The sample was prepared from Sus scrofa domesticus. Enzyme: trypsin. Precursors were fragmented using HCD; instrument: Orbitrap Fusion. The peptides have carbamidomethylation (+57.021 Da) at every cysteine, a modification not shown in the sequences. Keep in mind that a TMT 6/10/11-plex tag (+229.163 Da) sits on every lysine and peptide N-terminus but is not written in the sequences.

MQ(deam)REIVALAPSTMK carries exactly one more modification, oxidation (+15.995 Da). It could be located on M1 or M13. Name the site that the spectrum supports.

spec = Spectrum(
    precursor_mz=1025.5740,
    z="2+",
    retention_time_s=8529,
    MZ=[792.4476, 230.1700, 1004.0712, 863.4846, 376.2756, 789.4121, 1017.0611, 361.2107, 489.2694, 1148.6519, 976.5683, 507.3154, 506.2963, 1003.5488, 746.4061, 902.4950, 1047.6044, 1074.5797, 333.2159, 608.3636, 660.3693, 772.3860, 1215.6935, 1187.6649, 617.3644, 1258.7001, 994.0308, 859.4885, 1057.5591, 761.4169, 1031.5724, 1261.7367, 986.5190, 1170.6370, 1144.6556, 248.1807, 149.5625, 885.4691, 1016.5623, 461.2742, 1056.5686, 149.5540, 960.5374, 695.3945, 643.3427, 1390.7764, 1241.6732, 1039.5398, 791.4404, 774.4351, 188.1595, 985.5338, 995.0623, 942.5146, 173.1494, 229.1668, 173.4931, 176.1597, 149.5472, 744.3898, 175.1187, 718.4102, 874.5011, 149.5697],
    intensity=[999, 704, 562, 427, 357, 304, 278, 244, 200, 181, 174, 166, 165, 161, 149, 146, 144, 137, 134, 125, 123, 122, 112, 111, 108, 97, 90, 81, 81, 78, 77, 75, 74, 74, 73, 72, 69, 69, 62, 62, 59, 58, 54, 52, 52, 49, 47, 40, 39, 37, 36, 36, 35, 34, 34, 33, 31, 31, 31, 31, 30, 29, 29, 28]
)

Ion evidence (y5 at 792.4476, y6 at 863.4846 and y7 at 976.5683) fits M1, not M13. The location is M1: M(ox)Q(deam)REIVALAPSTMK.

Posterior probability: 0.90
Peak labels: 376.2756: y1, 507.3154: y2, 608.3636: y3, 695.3945: y4, 792.4476: y5, 863.4846: y6, 976.5683: y7, 1047.6044: y8, 1003.5488: b6, 1074.5797: b7, 1187.6649: b8, 1258.7001: b9, 774.4351: y5-H2O, 985.5338: b6-H2O, 986.5190: b6-NH3, 1056.5686: b7-H2O, 1057.5591: b7-NH3, 1170.6370: b8-NH3, 1241.6732: b9-NH3, 1016.5623: prec-H2O++, 1017.0611: prec-NH3++, 230.1700: cleaved tag